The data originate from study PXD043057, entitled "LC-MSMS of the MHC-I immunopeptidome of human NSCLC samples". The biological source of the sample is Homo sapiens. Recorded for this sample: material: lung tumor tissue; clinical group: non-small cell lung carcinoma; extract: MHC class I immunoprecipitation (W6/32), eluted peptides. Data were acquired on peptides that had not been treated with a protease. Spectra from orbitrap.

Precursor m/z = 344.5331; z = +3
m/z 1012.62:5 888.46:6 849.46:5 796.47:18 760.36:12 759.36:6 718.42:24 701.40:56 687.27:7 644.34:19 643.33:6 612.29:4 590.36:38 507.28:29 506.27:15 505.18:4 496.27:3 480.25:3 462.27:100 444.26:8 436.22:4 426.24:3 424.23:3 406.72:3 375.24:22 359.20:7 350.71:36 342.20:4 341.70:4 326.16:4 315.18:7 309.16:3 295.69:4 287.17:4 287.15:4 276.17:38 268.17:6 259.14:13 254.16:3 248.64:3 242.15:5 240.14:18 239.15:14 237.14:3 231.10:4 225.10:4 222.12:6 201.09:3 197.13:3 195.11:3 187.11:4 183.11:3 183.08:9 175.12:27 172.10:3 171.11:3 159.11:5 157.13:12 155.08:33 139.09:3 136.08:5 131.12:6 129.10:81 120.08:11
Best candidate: EAIQKSVTR (99%)
Mods: none
Formula: C43H78N14O15
Precursor error: +0.4 ppm
Bonds covered: 7 of 8
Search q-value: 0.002
Observed mass: 1030.577 Da
Residues whose order the peaks leave open: E1-A2
Matched peaks:
m/z 1012.62:5 [?] 888.46:6 [?] 849.46:5 [?] 796.47:18 [?] 760.36:12 [?] 759.36:6 [?] 718.42:24 [y6] 701.40:56 [y6-NH3] 687.27:7 [?] 644.34:19 [?] 643.33:6 [?] 612.29:4 [?] 590.36:38 [y5] 507.28:29 [?] 506.27:15 [?] 505.18:4 [?] 496.27:3 [?] 480.25:3 [?] 462.27:100 [y4] 444.26:8 [y4-H2O] 436.22:4 [?] 426.24:3 [?] 424.23:3 [?] 406.72:3 [?] 375.24:22 [y3] 359.20:7 [?] 350.71:36 [y6-H2O^2+] 342.20:4 [?] 341.70:4 [?] 326.16:4 [?] 315.18:7 [?] 309.16:3 [?] 295.69:4 [y5^2+] 287.17:4 [y5-NH3^2+] 287.15:4 [?] 276.17:38 [y2] 268.17:6 [?] 259.14:13 [y2-NH3] 254.16:3 [?] 248.64:3 [?] 242.15:5 [IQ internal] 240.14:18 [?] 239.15:14 [?] 237.14:3 [?] 231.10:4 [?] 225.10:4 [?] 222.12:6 [?] 201.09:3 [b2] 197.13:3 [?] 195.11:3 [?] 187.11:4 [SV internal] 183.11:3 [?] 183.08:9 [b2-H2O] 175.12:27 [y1] 172.10:3 [?] 171.11:3 [?] 159.11:5 [SV-CO internal] 157.13:12 [?] 155.08:33 [?] 139.09:3 [?] 136.08:5 [?] 131.12:6 [?] 129.10:81 [?] 120.08:11 [?]